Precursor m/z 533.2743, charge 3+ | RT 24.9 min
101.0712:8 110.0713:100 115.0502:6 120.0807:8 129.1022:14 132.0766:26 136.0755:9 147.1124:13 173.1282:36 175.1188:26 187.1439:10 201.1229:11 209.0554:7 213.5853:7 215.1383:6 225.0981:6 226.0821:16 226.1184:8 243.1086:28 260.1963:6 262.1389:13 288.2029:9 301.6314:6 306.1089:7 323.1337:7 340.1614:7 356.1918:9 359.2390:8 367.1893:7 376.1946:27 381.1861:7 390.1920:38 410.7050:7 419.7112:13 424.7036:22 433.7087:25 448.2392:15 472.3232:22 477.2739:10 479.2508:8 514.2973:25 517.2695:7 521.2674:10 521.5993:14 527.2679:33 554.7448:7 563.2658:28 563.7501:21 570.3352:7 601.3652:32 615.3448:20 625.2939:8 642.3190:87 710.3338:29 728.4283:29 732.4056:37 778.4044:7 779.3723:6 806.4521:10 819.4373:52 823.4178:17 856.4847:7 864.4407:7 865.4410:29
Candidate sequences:
#1 RLEAGDHSMELLAR: 99%
PTMs: none
Molecular formula: C66H112N22O22S
Monoisotopic mass: 1596.8042 Da
Error: -2.0 ppm
Intensity explained: 47%
Bond coverage: 7 of 13
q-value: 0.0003
Order not fixed by the main ion series: R1-D6, L12-A13
Fragment assignments: {"175.1188": "y1", "359.2390": "y3", "472.3232": "y4", "601.3652": "y5", "732.4056": "y6", "819.4373": "y7", "642.3190": "b6", "779.3723": "b7", "390.1920": "b7++", "433.7087": "b8++", "563.7501": "b10++", "625.2939": "b6-NH3", "381.1861": "b7-H2O++", "424.7036": "b8-H2O++", "554.7448": "b10-H2O++", "527.2679": "parent-H2O+++", "225.0981": "HS internal", "110.0713": "imm H"}

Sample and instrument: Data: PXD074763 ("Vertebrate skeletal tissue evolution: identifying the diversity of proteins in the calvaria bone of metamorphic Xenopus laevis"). Material from Xenopus laevis was analysed. Digestion was done with trypsin. Spectra from Q Exactive HF-X, fragmentation method HCD.